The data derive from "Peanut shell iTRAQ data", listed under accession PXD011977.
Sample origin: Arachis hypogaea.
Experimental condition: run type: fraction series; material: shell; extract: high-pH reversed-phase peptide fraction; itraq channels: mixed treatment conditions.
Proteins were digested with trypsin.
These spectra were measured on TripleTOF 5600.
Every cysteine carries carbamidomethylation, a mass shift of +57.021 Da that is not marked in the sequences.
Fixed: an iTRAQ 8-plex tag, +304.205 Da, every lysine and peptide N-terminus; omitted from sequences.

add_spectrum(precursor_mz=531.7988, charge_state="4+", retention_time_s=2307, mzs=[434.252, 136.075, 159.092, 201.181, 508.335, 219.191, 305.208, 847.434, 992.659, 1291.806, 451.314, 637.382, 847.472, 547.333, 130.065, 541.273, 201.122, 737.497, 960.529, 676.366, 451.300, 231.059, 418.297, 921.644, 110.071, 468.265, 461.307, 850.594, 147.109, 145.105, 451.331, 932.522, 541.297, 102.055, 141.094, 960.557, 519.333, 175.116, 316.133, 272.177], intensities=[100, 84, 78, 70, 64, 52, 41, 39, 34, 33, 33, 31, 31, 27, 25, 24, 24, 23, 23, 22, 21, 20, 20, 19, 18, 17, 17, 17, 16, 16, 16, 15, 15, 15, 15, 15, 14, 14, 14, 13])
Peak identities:
102.055 → Imm-E
159.092 → Imm-W
305.208 → cleaved tag
434.252 → b1
451.314 → y1
508.335 → y2
519.333 → a2
547.333 → b2
637.382 → y3
676.366 → b3
847.434 → b5
847.472 → y5-H2O
932.522 → a6
960.529 → b6
Call: EIENGILWEVEGK, 0.99
Mods: only the fixed ones
Monoisotopic mass: 2123.1724 Da
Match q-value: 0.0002
Observed mass: 2123.166 Da